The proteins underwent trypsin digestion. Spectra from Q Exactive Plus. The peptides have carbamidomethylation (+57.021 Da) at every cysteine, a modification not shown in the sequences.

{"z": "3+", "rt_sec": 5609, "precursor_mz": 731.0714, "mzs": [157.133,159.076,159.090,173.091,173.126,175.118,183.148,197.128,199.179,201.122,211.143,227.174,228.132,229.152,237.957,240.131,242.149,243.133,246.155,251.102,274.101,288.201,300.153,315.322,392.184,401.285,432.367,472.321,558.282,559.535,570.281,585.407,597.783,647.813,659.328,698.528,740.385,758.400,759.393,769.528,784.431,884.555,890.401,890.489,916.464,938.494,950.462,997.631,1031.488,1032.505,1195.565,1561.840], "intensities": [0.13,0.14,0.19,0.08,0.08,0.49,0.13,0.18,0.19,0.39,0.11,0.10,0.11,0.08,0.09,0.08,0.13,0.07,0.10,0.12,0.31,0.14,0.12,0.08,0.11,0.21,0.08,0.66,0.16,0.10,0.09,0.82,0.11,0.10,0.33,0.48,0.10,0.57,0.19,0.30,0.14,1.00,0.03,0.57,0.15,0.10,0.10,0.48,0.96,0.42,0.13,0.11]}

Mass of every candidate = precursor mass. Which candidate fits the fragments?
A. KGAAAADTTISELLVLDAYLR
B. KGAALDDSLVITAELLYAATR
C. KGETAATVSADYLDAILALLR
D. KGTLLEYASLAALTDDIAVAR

Candidate C.

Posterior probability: 99%
Marked peaks: y1 175.118 | y2 288.201 | y3 401.285 | y4 472.321 | y5 585.407 | y7 769.528 | y8 884.555 | y9 997.631 | b6 558.282 | b7 659.328 | b8 758.400 | b10 916.464 | b11 1031.488 | b12²⁺ 597.783 | b8-H2O 740.385 | internal-SA 159.076 | internal-TA 173.091 | internal-TV-CO 173.126 | internal-IL-CO 199.179 | internal-TV 201.122 | internal-IL 227.174 | internal-SAD 274.101 | internal-LDA 300.153